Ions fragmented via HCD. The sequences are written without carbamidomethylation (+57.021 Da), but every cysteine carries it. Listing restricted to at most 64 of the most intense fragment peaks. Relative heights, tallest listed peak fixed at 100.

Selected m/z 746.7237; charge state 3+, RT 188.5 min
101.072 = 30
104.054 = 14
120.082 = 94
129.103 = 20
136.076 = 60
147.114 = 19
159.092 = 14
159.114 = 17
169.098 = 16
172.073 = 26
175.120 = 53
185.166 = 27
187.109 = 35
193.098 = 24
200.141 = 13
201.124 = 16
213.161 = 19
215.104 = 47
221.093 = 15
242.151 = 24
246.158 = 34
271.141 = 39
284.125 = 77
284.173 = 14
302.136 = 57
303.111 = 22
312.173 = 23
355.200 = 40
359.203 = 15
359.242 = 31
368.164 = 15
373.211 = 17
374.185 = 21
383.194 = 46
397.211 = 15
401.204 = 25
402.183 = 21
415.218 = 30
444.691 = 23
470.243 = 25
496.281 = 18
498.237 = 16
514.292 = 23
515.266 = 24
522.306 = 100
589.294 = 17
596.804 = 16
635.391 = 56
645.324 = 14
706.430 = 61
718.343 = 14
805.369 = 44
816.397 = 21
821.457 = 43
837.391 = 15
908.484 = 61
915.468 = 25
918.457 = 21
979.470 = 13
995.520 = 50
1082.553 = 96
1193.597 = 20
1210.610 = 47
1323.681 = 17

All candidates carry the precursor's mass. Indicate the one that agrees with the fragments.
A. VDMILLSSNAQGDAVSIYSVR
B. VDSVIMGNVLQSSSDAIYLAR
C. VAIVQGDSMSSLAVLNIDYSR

Candidate B: VDSVIMGNVLQSSSDAIYLAR. b and y ions that find a matching peak: 2 for A, 19 for B and 1 for C.

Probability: 0.99
Annotation:
ion	m/z
y1	175.120
y2	246.158
y3	359.242
y4	522.306
y5	635.391
y6	706.430
y7	821.457
y8	908.484
y9	995.520
y10	1082.553
y11	1210.610
y12	1323.681
b2	215.104
b3	302.136
b4	401.204
b5	514.292
b6	645.324
b8	816.397
b9	915.468
y11-NH3	1193.597
y11-H2O²⁺	596.804
b3-H2O	284.125
b4-H2O	383.194
b5-H2O	496.281
a2	187.109
a4	373.211
GN internal	172.073
VI-CO internal	185.166
VI internal	213.161
LQ internal	242.151
GNV internal	271.141
MGN internal	303.111
MGNV internal	402.183
DSVI internal	415.218
immonium Q	101.072
immonium M	104.054
immonium Y	136.076